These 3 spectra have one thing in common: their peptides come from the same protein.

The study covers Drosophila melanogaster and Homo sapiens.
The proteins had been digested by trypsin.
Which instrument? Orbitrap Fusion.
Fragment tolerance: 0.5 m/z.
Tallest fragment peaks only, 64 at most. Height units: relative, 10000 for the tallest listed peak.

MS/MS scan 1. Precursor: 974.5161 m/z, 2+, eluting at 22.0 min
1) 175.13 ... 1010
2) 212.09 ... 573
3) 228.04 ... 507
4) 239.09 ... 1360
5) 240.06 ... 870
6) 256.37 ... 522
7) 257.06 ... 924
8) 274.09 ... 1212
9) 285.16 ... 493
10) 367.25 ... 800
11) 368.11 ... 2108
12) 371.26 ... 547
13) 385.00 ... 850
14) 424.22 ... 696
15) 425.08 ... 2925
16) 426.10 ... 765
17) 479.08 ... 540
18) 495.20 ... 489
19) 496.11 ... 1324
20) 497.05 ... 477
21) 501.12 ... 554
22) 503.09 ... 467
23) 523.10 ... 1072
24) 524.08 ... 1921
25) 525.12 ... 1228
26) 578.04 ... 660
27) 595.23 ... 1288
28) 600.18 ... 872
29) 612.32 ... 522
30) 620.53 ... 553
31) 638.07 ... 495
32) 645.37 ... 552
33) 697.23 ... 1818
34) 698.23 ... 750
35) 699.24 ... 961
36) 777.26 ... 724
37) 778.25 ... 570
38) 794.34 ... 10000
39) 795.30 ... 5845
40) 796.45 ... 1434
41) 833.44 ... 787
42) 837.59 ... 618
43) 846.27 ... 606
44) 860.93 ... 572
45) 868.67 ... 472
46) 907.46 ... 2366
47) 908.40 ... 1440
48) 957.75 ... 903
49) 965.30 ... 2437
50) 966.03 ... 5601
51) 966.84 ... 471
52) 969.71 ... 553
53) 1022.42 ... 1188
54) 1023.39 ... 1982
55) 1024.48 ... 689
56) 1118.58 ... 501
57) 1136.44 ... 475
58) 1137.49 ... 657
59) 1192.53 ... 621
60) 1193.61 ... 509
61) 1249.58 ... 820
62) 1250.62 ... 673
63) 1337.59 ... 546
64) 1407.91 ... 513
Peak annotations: 175.13 (y1 +R) | 274.09 (y2 +V) | 600.18 (y5 +PQT) | 697.23 (y6 +P) | 794.34 (y7 +P) | 907.46 (y8 +L) | 1022.42 (y9 +D) | 1192.53 (y11 +GL) | 1249.58 (y12 +G) | 846.27 (y17 2+) | 257.06 (b2 +QQ) | 385.00 (b3 +Q) | 612.32 (b6 +GVA) | 699.24 (b7 +S) | 777.26 (y7-NH3) | 1118.58 (y10-NH3) | 239.09 (b2-H2O) | 368.11 (b3-NH3) | 424.22 (b4-H2O) | 425.08 (b4-NH3) | 523.10 (b5-H2O) | 524.08 (b5-NH3) | 595.23 (b6-NH3) | 1023.39 (b11-H2O) | 1136.44 (b12-H2O) | 1137.49 (b12-NH3) | 965.30 (precursor-H2O 2+) | 426.10 (b4-NH3 M+1) | 698.23 (y6 M+1) | 795.30 (y7 M+1) | 1193.61 (y11 M+1) | 1250.62 (y12 M+1)
Candidate: QQQGVASGGLDLPPPQTVR
Assignment confidence: confident, 99%

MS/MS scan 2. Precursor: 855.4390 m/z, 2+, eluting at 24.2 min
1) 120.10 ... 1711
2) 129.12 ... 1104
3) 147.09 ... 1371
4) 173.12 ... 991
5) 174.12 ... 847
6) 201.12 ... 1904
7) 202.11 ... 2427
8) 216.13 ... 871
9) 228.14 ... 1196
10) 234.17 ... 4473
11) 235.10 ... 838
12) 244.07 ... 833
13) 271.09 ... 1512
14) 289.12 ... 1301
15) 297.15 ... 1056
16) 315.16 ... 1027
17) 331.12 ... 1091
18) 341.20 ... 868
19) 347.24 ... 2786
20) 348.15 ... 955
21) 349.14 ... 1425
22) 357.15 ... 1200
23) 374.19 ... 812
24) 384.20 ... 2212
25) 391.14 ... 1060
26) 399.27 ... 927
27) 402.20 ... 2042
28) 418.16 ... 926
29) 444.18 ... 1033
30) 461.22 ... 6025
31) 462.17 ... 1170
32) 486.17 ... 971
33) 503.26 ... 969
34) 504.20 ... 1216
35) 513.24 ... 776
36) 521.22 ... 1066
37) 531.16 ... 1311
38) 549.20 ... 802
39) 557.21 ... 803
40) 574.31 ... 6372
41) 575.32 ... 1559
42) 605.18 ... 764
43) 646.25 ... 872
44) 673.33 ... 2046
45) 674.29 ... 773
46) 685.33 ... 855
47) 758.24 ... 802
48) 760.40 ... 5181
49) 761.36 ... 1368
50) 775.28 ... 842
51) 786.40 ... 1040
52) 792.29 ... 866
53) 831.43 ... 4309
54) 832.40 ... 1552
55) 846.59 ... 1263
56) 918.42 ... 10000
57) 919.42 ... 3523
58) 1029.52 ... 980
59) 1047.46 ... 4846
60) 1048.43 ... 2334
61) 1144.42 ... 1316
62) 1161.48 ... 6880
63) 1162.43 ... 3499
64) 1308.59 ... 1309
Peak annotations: 147.09 (y1 +K) | 234.17 (y2 +S) | 347.24 (y3 +L) | 461.22 (y4 +N) | 574.31 (y5 +L) | 673.33 (y6 +V) | 760.40 (y7 +S) | 831.43 (y8 +A) | 918.42 (y9 +S) | 1047.46 (y10 +E) | 1161.48 (y11 +N) | 1308.59 (y12 +F) | 201.12 (b2 +LS) | 315.16 (b3 +N) | 402.20 (b4 +S) | 549.20 (b5 +F) | 792.29 (b7 +NE) | 129.12 (y1-H2O) | 216.13 (y2-H2O) | 444.18 (y4-NH3) | 1029.52 (y10-H2O) | 297.15 (b3-H2O) | 384.20 (b4-H2O) | 531.16 (b5-H2O) | 646.25 (b6-NH3) | 775.28 (b7-NH3) | 173.12 (a2) | 374.19 (a4) | 521.22 (a5) | 846.59 (precursor-H2O 2+) | 120.10 (immonium F) | 462.17 (y4 M+1) | 575.32 (y5 M+1) | 674.29 (y6 M+1) | 761.36 (y7 M+1) | 832.40 (y8 M+1) | 919.42 (y9 M+1) | 1048.43 (y10 M+1) | 1162.43 (y11 M+1)
Candidate: LSNSFNESASVLNLSK
Assignment confidence: confident, 99%

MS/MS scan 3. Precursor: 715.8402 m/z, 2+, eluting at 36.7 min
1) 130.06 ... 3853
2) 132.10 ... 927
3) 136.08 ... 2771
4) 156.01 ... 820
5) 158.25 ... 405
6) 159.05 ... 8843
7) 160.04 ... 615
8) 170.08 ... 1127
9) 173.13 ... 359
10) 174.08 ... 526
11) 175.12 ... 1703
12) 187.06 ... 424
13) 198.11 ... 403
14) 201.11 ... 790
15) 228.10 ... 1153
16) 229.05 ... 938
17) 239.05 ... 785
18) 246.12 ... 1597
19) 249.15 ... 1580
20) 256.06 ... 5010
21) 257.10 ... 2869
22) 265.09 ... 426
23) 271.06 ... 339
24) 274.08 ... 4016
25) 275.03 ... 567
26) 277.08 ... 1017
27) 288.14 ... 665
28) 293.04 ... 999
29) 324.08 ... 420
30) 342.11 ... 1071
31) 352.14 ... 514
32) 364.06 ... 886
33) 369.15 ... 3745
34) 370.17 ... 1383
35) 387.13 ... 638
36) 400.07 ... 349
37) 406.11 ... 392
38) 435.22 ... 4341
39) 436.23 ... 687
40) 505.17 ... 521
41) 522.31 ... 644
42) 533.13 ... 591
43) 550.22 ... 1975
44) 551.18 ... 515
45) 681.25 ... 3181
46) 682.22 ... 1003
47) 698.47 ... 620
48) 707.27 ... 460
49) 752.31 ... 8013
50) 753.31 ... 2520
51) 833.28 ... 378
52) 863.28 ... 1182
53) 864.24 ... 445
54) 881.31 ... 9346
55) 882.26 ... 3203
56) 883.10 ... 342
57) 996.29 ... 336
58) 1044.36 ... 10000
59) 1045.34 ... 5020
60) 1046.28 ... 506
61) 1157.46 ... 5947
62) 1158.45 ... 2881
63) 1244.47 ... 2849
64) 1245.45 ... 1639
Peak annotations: 175.12 (y1 +R) | 288.14 (y2 +L) | 435.22 (y3 +F) | 681.25 (y5 +MD) | 752.31 (y6 +A) | 881.31 (y7 +E) | 1044.36 (y8 +Y) | 1157.46 (y9 +L) | 1244.47 (y10 +S) | 274.08 (b2 +WS) | 387.13 (b3 +L) | 996.29 (b8) | 271.06 (y2-NH3) | 256.06 (b2-H2O) | 369.15 (b3-H2O) | 863.28 (b7-H2O) | 246.12 (a2) | 522.31 (a4) | 550.22 (b4 or y4) | 136.08 (immonium Y) | 436.23 (y3 M+1) | 682.22 (y5 M+1) | 753.31 (y6 M+1) | 882.26 (y7 M+1) | 1045.34 (y8 M+1) | 1158.45 (y9 M+1) | 1245.45 (y10 M+1)
Candidate: WSLYEAMDFLR
Assignment confidence: confident, 99%

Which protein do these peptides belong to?
Mesoderm-expressed 2, isoform B (Mes2, Q9VNP3, Drosophila melanogaster).

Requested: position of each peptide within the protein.
WSLYEAMDFLR (135-145), LSNSFNESASVLNLSK (192-207), QQQGVASGGLDLPPPQTVR (374-392).

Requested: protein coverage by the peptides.
11% (46 of 437 residues).